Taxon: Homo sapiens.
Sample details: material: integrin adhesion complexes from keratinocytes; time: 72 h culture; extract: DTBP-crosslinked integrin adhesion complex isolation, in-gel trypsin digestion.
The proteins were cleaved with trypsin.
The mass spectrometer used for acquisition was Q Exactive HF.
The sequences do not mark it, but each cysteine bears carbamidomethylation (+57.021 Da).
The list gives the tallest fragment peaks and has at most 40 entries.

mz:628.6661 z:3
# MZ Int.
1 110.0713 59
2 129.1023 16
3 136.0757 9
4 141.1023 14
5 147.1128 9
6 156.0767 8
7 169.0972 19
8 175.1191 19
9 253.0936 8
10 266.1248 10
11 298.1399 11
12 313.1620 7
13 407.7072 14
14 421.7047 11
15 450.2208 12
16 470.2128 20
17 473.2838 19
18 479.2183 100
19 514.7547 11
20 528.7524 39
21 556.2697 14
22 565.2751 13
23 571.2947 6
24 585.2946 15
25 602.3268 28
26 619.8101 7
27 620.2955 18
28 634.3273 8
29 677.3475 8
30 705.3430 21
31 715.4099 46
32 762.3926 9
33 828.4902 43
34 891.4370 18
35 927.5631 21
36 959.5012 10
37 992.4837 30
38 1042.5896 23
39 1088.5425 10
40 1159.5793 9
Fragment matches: 479.2183 = b9 2+, 110.0713 = imm H, 715.4099 = y7, 828.4902 = y8, 528.7524 = b10 2+, 602.3268 = y6, 1042.5896 = y10, 705.3430 = b7, 927.5631 = y9, 470.2128 = b9-H2O 2+, 473.2838 = y5, 175.1191 = y1, 585.2946 = b11 2+, 450.2208 = b4, 421.7047 = b8 2+, 677.3475 = a7, 253.0936 = int(HD), 313.1620 = b3
Candidate: (+42.01)-GGRHPSAHDVILEGAGLR (more likely than not)
Neutral mass: 1882.976 Da